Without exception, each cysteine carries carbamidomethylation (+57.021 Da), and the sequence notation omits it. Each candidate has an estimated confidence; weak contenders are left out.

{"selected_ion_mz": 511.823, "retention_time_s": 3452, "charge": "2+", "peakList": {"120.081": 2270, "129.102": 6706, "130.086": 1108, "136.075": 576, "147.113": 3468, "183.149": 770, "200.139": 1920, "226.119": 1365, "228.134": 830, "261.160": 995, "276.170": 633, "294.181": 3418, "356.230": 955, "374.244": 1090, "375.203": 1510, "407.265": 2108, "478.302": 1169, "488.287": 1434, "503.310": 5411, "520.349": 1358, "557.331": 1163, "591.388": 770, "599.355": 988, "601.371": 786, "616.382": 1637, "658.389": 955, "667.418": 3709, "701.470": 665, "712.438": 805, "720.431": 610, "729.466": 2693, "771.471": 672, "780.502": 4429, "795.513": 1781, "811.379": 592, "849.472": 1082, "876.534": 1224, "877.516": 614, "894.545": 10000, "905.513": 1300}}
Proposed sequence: KNIFLLFK (prob. 99%)
Modified residues: none; Chemical formula: C52H83N11O10; Calculated mass: 1021.6324 Da; Intensity explained: 84%; Bond coverage: 7 of 7; Species: Homo sapiens; Observed mass: 1021.631 Da; Order not fixed by the main ion series: none
Matched peaks:
120.08	immonium F
129.10	y1-H2O
130.09	y1-NH3
147.11	y1
200.14	int NI-CO
226.12	b2-NH3
228.13	int NI
261.16	int IF
276.17	y2-H2O
294.18	y2
356.23	b3
374.24	int IFL
375.20	int NIF
407.27	y3
488.29	int NIFL
503.31	precursor-NH3++
520.35	y4
599.36	b5-NH3
616.38	b5
667.42	y5
701.47	a6
712.44	b6-NH3
729.47	b6
780.50	y6
876.53	b7
877.52	y7-NH3
894.55	y7
Further peaks fit a co-eluting peptide: KVESLQEEIAFLK/3 at m/z 511.96, with y4 478.30, b5 557.33, y5 591.39, y6 720.43, y7 849.47

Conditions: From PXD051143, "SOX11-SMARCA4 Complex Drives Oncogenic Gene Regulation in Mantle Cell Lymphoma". The sample originates from Homo sapiens. Recorded for this sample: strain: JVM2; material: nuclear protein extract; genotype: BioID2 only (control); treatment: doxycycline 0.1 ug/mL and biotin 50 uM; time: 24 h; extract: streptavidin pull-down of biotinylated proteins. Enzymatic digestion was performed using trypsin. The instrument in this experiment was Orbitrap Fusion Lumos; ions were fragmented by HCD.